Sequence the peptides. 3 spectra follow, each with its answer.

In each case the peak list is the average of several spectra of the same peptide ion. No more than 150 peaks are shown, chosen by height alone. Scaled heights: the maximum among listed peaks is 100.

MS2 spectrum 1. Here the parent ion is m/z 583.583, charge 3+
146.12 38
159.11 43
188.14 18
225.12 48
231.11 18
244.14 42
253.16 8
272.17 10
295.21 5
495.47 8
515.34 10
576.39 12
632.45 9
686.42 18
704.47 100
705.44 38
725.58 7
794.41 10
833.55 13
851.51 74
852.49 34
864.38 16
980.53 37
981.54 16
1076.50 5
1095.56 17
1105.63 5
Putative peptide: NYDDFNEFFWSHK (90%)
Calculated monoisotopic mass: 1747.7267 Da | Residues the ladder does not order: N1-N6, F9-K13
What each peak is:
  704.47 y5
  851.51 y6
  980.53 y7
  686.42 y5-H2O
  833.55 y6-H2O
  1076.50 y8-H2O
  159.11 imm. W
  705.44 y5 M+1
  852.49 y6 M+1
  981.54 y7 M+1

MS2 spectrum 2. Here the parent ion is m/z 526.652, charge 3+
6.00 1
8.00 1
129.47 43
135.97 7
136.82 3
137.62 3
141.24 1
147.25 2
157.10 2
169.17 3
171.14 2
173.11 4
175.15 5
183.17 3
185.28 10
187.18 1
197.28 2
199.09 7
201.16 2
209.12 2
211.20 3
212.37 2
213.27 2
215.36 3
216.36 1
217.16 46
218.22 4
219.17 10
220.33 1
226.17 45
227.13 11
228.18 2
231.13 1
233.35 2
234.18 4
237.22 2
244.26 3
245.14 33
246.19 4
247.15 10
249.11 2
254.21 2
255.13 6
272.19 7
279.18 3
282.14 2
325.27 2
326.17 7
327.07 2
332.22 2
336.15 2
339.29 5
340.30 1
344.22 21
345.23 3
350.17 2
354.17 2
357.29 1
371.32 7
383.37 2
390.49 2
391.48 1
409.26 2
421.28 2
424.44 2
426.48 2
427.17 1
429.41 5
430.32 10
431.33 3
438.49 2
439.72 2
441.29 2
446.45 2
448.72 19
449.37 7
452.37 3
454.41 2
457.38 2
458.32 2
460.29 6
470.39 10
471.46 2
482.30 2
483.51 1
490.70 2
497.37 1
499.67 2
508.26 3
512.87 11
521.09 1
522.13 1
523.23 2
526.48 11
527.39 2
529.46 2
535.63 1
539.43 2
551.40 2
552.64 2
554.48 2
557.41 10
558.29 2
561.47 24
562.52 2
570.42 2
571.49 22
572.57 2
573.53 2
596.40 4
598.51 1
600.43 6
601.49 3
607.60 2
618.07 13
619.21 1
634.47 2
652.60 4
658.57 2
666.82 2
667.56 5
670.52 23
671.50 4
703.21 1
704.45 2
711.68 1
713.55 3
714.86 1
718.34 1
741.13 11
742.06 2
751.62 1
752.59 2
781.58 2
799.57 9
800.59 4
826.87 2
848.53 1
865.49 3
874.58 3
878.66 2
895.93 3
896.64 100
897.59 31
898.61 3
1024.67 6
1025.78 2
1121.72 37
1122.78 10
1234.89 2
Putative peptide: PFVIPKPEVTVVPR (99%)
Calculated monoisotopic mass: 1576.9341 Da | Residues the ladder does not order: none
What each peak is:
  175.15 y1
  272.19 y2
  371.32 y3
  470.39 y4
  571.49 y5
  670.52 y6
  799.57 y7
  896.64 y8
  448.72 y8^2
  1024.67 y9
  512.87 y9^2
  1121.72 y10
  561.47 y10^2
  618.07 y11^2
  667.56 y12^2
  741.13 y13^2
  245.14 b2
  344.22 b3
  457.38 b4
  452.37 y4-H2O
  781.58 y7-H2O
  217.16 a2
  429.41 a4
  471.46 y4 M+1
  572.57 y5 M+1
  671.50 y6 M+1
  800.59 y7 M+1
  897.59 y8 M+1
  1025.78 y9 M+1
  1122.78 y10 M+1

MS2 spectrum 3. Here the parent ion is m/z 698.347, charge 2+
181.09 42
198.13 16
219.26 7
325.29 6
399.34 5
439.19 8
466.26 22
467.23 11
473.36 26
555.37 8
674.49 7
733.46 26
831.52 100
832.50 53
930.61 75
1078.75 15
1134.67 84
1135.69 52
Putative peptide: NM(+15.99)GFVVC(+57.02)VANIR (90%)
Calculated monoisotopic mass: 1394.6799 Da | Residues the ladder does not order: N1-M2, G3-F4, V6-V8, A9-R12
What each peak is:
  473.36 y4
  831.52 y7
  930.61 y8
  1134.67 y10
  466.26 b4
  555.37 y5-NH3
  832.50 y7 M+1
  1135.69 y10 M+1

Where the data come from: The origin of the sample is Zea mays. Peptide fragmentation: HCD. Low-resolution MS/MS; allow 0.5 m/z on fragment masses.